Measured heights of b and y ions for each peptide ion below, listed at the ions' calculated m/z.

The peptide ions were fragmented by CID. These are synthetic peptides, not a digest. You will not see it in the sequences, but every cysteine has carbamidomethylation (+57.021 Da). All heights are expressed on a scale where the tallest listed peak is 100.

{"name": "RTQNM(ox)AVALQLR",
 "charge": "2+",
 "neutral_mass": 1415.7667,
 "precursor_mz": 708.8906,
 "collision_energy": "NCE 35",
 "ms2": [[258.156, 2, "b2"], [288.203, 4, "y2"], [350.229, 1, "y6^2"], [386.215, 3, "b3"], [409.203, 4, "b7^2"], [416.262, 4, "y3"], [444.721, 7, "b8^2"], [459.266, 1, "y8^2"], [500.258, 10, "b4"], [501.263, 6, "b9^2"], [516.287, 1, "y9^2"], [529.346, 4, "y4"], [565.293, 4, "b10^2"], [580.316, 8, "y10^2"], [600.383, 11, "y5"], [621.835, 6, "b11^2"], [630.840, 3, "y11^2"], [647.293, 12, "b5"], [699.451, 100, "y6"], [718.330, 2, "b6"], [770.488, 13, "y7"], [817.398, 18, "b7"], [888.436, 20, "b8"], [917.524, 2, "y8"], [1001.520, 19, "b9"], [1031.567, 3, "y9"], [1129.578, 15, "b10"], [1159.625, 2, "y10"], [1242.662, 27, "b11"], [1260.673, 12, "y11"]]}

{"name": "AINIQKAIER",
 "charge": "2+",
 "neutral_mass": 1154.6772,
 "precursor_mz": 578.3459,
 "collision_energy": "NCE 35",
 "ms2": [[175.119, 5, "y1"], [185.128, 6, "b2"], [299.171, 32, "b3"], [304.162, 7, "y2"], [308.692, 1, "y5^2"], [334.708, 1, "b6^2"], [370.227, 1, "b7^2"], [372.722, 1, "y6^2"], [412.255, 11, "b4"], [417.246, 15, "y3"], [429.264, 6, "y7^2"], [486.285, 100, "y8^2"], [488.283, 39, "y4"], [491.290, 1, "b9^2"], [540.314, 4, "b5"], [542.827, 12, "y9^2"], [616.378, 40, "y5"], [668.409, 2, "b6"], [739.446, 7, "b7"], [744.436, 65, "y6"], [852.530, 5, "b8"], [857.520, 23, "y7"], [971.563, 28, "y8"], [981.573, 9, "b9"], [1084.647, 1, "y9"]]}

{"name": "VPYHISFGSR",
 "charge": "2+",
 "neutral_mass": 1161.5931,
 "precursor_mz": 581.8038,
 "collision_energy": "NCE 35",
 "ms2": [[175.119, 1, "y1"], [197.128, 3, "b2"], [262.151, 1, "y2"], [277.140, 1, "y5^2"], [319.172, 2, "y3"], [349.187, 1, "b6^2"], [360.192, 3, "b3"], [402.212, 20, "y7^2"], [451.232, 1, "b8^2"], [466.241, 8, "y4"], [483.743, 22, "y8^2"], [494.748, 1, "b9^2"], [497.251, 10, "b4"], [532.270, 100, "y9^2"], [553.273, 36, "y5"], [610.335, 11, "b5"], [666.357, 35, "y6"], [697.367, 2, "b6"], [803.416, 26, "y7"], [844.435, 2, "b7"], [901.457, 1, "b8"], [966.479, 20, "y8"], [988.489, 2, "b9"], [1063.532, 2, "y9"]]}

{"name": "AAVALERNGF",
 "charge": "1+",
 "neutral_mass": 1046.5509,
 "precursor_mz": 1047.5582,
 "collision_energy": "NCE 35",
 "ms2": [[313.187, 12, "b4"], [337.151, 2, "y3"], [426.271, 19, "b5"], [493.252, 90, "y4"], [555.314, 23, "b6"], [622.294, 8, "y5"], [711.415, 100, "b7"], [735.378, 24, "y6"], [806.416, 11, "y7"], [825.458, 57, "b8"], [882.479, 63, "b9"], [905.484, 13, "y8"], [976.521, 16, "y9"]]}

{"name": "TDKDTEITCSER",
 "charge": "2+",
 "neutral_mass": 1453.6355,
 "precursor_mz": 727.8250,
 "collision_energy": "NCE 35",
 "ms2": [[217.082, 1, "b2"], [304.162, 2, "y2"], [345.177, 7, "b3"], [383.182, 1, "y6^2"], [391.194, 5, "y3"], [402.193, 1, "b7^2"], [460.204, 23, "b4"], [498.227, 1, "y8^2"], [551.224, 19, "y4"], [561.251, 8, "b5"], [576.248, 1, "b10^2"], [619.788, 100, "y10^2"], [640.769, 1, "b11^2"], [652.272, 68, "y5"], [677.301, 12, "y11^2"], [690.294, 18, "b6"], [765.356, 53, "y6"], [803.378, 23, "b7"], [894.399, 34, "y7"], [904.426, 7, "b8"], [995.446, 58, "y8"], [1064.456, 4, "b9"], [1110.473, 66, "y9"], [1151.489, 1, "b10"], [1238.568, 3, "y10"], [1280.531, 5, "b11"]]}

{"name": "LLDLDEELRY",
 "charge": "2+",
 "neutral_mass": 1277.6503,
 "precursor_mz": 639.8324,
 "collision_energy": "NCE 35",
 "ms2": [[182.081, 1, "y1"], [227.175, 17, "b2"], [338.182, 22, "y2"], [342.202, 35, "b3"], [355.179, 1, "y5^2"], [412.693, 1, "y6^2"], [451.266, 17, "y3"], [455.286, 9, "b4"], [469.235, 1, "y7^2"], [526.748, 3, "y8^2"], [549.295, 100, "b9^2"], [570.313, 13, "b5"], [580.309, 17, "y4"], [583.290, 4, "y9^2"], [699.356, 5, "b6"], [709.352, 25, "y5"], [824.378, 54, "y6"], [828.399, 9, "b7"], [937.463, 22, "y7"], [941.483, 9, "b8"], [1052.490, 79, "y8"], [1097.584, 12, "b9"], [1165.573, 4, "y9"]]}

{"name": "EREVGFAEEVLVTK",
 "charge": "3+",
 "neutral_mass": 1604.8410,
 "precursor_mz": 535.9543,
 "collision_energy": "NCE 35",
 "ms2": [[248.160, 25, "y2"], [257.635, 1, "b4^2"], [286.145, 2, "b5^2"], [286.151, 2, "b2"], [344.716, 3, "y6^2"], [347.229, 41, "y3"], [359.680, 8, "b6^2"], [395.198, 35, "b7^2"], [409.237, 24, "y7^2"], [444.755, 37, "y8^2"], [459.719, 38, "b8^2"], [460.313, 62, "y4"], [514.262, 16, "b4"], [518.290, 34, "y9^2"], [524.241, 100, "b9^2"], [546.800, 1, "y10^2"], [559.381, 42, "y5"], [571.283, 7, "b5"], [573.775, 44, "b10^2"], [630.317, 70, "b11^2"], [660.856, 2, "y12^2"], [679.851, 63, "b12^2"], [688.424, 55, "y6"], [718.352, 29, "b6"], [730.375, 38, "b13^2"], [738.906, 4, "y13^2"], [789.389, 22, "b7"], [817.467, 42, "y7"], [888.504, 11, "y8"], [918.432, 5, "b8"], [1047.474, 3, "b9"], [1146.543, 1, "b10"], [1259.627, 1, "b11"]]}

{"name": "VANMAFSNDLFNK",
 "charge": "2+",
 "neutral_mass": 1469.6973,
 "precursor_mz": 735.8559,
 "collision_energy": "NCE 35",
 "ms2": [[261.156, 9, "y2"], [285.156, 10, "b3"], [408.224, 23, "y3"], [416.196, 10, "b4"], [419.209, 1, "y7^2"], [487.233, 23, "b5"], [492.743, 1, "y8^2"], [521.308, 9, "y4"], [528.261, 1, "y9^2"], [634.302, 21, "b6"], [636.335, 12, "y5"], [650.803, 25, "y11^2"], [686.322, 6, "y12^2"], [721.334, 5, "b7"], [750.378, 20, "y6"], [835.377, 3, "b8"], [837.410, 65, "y7"], [950.404, 8, "b9"], [984.479, 100, "y8"], [1055.516, 65, "y9"], [1063.488, 16, "b10"], [1186.556, 9, "y10"], [1210.556, 14, "b11"], [1300.599, 6, "y11"], [1324.599, 7, "b12"], [1371.636, 1, "y12"]]}